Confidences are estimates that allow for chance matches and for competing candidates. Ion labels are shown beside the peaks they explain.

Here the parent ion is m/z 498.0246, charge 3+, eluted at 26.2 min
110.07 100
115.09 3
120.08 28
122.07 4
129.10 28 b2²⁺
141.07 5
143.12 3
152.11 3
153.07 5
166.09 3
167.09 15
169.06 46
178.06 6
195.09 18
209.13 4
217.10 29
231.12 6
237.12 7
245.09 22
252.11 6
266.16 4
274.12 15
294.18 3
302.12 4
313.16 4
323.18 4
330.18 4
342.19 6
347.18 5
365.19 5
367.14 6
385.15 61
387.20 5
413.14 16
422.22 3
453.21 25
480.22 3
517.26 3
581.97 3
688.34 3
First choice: KKRKIPKLVLRI - 55%

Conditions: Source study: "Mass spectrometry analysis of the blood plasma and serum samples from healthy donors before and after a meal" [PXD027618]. The sample analysed here came from Homo sapiens. Experimental condition: material: blood serum; clinical group: healthy; extract: endogenous peptides (below 10 kDa ultrafiltrate, C18 desalted). No protease was added before measurement. Instrument used: Q Exactive HF.